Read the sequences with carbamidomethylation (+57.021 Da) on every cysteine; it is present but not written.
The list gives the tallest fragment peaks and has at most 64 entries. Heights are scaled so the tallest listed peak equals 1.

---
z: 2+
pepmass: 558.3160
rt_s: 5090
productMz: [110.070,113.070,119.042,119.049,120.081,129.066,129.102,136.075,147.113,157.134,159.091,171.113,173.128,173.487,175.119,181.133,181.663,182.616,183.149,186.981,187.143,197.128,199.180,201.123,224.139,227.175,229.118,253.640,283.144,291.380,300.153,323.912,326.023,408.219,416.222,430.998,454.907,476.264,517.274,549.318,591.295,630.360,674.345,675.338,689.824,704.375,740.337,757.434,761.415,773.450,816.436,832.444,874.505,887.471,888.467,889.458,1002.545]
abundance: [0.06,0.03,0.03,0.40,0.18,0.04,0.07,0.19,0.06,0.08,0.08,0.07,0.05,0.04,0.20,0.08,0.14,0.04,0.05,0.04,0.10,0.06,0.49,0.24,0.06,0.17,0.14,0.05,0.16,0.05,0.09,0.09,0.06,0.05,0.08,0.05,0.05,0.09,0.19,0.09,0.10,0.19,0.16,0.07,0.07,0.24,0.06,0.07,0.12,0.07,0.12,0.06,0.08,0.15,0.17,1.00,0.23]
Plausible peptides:
1) ILGQLDAVMR, probability 99%
Calculated monoisotopic mass: 1114.6169 Da
Precursor mass error: +0.5 ppm
Source protein: Uncharacterized HTH-type transcriptional regulator Rv0043c (Rv0043c, P9WMG9)
Observed mass: 1114.617 Da
Fragment annotation:
175.119,y1
199.180,a2
227.175,b2
476.264,y4
549.318,prec-H2O²⁺
591.295,y5
704.375,y6
832.444,y7
889.458,y8
1002.545,y9
Probable co-eluting peptide: DIAWLTPSGR (2+, m/z 558.30): b2 229.118, b3 300.153, y5 517.274, y6 630.360, y7 816.436, y8 887.471

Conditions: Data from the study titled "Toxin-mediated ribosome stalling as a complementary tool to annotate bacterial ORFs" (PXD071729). Sample organism: Mycobacterium tuberculosis H37Rv. Digestion protease: trypsin. The experiment used Orbitrap Eclipse as its mass spectrometer.